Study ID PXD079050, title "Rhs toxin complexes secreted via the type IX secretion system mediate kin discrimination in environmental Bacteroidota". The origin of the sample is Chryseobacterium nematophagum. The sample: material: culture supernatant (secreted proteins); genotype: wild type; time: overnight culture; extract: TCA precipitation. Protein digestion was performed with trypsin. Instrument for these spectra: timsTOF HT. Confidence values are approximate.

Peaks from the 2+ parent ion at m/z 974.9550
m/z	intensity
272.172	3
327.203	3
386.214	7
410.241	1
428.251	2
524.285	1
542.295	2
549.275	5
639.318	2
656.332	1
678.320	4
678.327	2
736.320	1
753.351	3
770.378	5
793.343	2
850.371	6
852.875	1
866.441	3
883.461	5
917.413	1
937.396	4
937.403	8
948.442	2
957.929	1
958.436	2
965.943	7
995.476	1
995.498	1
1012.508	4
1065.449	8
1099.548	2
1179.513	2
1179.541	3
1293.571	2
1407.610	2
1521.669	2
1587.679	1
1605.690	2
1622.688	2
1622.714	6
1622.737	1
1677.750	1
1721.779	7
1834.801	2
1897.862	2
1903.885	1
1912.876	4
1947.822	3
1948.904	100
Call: INVTNNNLESGN(deam)EYNPR
How sure: confident
Alternatives: none close
Modifications: deamidation on N12
Formula: C80H125N25O32
Theoretical neutral mass: 1947.8922 Da
Mass error: +1.6 ppm
Matched intensity: 83%
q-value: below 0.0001
Ion assignments:
m/z 272.172: y2+
m/z 386.214: y3+
m/z 549.275: y4+
m/z 678.320: y5+
m/z 793.343: y6+
m/z 850.371: y7+
m/z 937.403: y8+
m/z 1179.541: y10+
m/z 1293.571: y11+
m/z 1407.610: y12+
m/z 1521.669: y13+
m/z 1622.714: y14+
m/z 1721.779: y15+
m/z 327.203: b3+
m/z 428.251: b4+
m/z 542.295: b5+
m/z 656.332: b6+
m/z 770.378: b7+
m/z 883.461: b8+
m/z 1012.508: b9+
m/z 1099.548: b10+
m/z 1677.750: b15+
m/z 1605.690: y14-NH3+
m/z 852.875: y15-NH3++
m/z 410.241: b4-H2O+
m/z 524.285: b5-H2O+
m/z 639.318: b6-NH3+
m/z 753.351: b7-NH3+
m/z 866.441: b8-NH3+
m/z 995.476: b9-NH3+
m/z 965.943: precursor-H2O++
m/z 1948.904: precursor+